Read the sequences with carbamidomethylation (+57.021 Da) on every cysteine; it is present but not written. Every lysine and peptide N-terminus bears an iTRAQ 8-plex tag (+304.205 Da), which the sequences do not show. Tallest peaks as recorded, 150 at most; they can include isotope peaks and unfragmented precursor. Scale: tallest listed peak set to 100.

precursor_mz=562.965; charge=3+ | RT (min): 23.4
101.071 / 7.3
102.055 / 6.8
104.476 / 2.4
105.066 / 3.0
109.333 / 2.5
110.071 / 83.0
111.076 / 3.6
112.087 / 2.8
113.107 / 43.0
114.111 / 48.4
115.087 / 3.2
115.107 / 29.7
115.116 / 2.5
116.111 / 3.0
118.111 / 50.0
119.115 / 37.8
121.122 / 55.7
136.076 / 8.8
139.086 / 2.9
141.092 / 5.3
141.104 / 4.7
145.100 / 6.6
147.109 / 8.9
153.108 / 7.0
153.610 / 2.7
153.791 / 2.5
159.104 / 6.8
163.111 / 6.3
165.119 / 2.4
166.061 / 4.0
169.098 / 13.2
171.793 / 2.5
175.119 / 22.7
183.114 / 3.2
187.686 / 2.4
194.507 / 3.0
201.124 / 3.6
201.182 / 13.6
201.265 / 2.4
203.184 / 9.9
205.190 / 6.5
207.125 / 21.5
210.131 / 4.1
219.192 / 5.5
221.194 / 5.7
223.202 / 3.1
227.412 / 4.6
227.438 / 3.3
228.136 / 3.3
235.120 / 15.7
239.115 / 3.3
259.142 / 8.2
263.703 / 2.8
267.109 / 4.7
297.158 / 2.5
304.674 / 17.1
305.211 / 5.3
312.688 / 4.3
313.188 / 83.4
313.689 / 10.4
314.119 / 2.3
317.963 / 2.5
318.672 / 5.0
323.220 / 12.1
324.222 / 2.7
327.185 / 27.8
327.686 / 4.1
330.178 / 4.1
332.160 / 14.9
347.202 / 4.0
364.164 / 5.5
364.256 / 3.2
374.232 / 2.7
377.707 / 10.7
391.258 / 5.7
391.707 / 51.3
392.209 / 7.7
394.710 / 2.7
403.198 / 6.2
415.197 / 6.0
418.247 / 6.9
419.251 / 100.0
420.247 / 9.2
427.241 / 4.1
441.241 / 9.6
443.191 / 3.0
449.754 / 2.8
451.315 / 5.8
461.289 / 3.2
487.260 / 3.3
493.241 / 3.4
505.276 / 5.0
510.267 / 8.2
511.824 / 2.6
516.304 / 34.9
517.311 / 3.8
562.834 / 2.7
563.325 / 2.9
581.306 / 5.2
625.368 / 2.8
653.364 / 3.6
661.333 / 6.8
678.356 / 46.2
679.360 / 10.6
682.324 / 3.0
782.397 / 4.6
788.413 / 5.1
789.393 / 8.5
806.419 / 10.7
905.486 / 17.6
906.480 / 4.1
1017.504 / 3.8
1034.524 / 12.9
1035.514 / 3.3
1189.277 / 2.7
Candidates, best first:
1. NPHEVQPAYATR - 0.99
Modifications: only the fixed ones | Theoretical neutral mass: 1685.8792 Da | Share of listed intensity explained: 71% | Stretches of unproven order: A10-T11
Ions assigned:
  175.119 y1
  347.202 y3
  510.267 y4
  581.306 y5
  678.356 y6
  806.419 y7
  905.486 y8
  1034.524 y9
  419.251 b1
  516.304 b2
  653.364 b3
  327.185 b3++
  782.397 b4
  391.707 b4++
  441.241 b5++
  505.276 b6++
  259.142 y2-NH3
  330.178 y3-NH3
  493.241 y4-NH3
  661.333 y6-NH3
  788.413 y7-H2O
  789.393 y7-NH3
  394.710 y7-H2O++
  1017.504 y9-NH3
  318.672 b3-NH3++
  391.258 a1
  625.368 a3
  169.098 int. PA
  207.125 int. PH-CO
  228.136 int. VQ
  235.120 int. PH
  239.115 int. HE-CO
  267.109 int. HE
  332.160 int. PAY
  403.198 int. PAYA
  101.071 immonium Q
  102.055 immonium E
  110.071 immonium H
  112.087 immonium R-NH3
  136.076 immonium Y
  305.211 tag ion
  113.107 reporter ion
  114.111 reporter ion
  115.107 reporter ion
  115.116 reporter ion
  116.111 reporter ion
  118.111 reporter ion
  119.115 reporter ion
  121.122 reporter ion
  111.076 immonium H iso1
  327.686 b3++ iso1
  392.209 b4++ iso1
  517.311 b2 iso1
  679.360 y6 iso1

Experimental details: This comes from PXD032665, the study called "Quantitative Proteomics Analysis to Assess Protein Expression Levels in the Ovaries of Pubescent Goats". The analysed material came from Capra hircus. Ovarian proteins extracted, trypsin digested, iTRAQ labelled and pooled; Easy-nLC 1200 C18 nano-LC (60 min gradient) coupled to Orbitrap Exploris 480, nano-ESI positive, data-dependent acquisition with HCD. Sample details: strain: Anhui white goat; material: ovary; itraq mix: prepubertal and pubertal ovaries. Proteins were cut into peptides with trypsin.